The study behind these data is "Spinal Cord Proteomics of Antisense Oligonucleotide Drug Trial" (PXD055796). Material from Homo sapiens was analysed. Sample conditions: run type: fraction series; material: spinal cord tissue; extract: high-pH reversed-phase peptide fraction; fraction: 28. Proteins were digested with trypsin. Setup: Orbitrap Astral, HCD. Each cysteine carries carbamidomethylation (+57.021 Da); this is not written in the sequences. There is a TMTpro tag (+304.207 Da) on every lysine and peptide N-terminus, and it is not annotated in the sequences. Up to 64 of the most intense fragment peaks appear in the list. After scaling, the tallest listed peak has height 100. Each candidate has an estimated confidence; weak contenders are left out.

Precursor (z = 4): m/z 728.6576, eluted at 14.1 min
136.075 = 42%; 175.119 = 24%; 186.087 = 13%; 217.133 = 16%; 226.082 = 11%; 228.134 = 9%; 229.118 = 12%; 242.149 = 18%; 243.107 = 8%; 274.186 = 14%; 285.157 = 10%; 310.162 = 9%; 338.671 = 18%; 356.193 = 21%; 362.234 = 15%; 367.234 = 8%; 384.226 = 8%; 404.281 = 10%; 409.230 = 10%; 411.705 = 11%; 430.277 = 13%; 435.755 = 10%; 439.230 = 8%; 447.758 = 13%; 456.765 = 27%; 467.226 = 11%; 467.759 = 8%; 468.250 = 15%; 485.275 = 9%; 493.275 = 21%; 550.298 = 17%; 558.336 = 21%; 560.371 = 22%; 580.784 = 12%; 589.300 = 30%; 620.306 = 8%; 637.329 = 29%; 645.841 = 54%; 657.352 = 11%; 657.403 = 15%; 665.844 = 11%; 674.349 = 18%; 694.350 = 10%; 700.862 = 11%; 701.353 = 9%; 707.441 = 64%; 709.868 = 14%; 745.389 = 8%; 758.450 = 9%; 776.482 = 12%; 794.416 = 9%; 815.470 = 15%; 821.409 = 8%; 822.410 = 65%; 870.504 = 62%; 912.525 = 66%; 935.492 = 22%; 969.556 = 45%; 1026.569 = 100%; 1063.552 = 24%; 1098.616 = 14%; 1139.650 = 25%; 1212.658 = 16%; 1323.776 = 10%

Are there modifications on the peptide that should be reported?
The answer is no.

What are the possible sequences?
GMGSGQLQNLGAAVAILGGPGTVQGVVR, probability 99%

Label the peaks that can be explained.
175.119,y1
186.087,int GQ
228.134,int NL
242.149,int QL
243.107,int QN
274.186,y2
285.157,int NLG
356.193,int LQN
362.234,b1
384.226,int VQGV
430.277,y4
447.758,y9-H2O^2+
456.765,y9^2+
485.275,y10^2+
493.275,b2
550.298,b3
558.336,y5
637.329,b4
657.403,y6
694.350,b5
758.450,y7
794.416,a6
815.470,y8
822.410,b6
912.525,y9
935.492,b7
1026.569,y11
1063.552,b8
1139.650,y12
1323.776,y14

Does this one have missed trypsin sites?
Zero.

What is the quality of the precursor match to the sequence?
Compared with the calculated m/z (728.6581), the error amounts to -0.7 ppm.

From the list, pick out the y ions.
y1, y2, y4, y5, y6, y7, y8, y9, y10, y11, y12 and y14.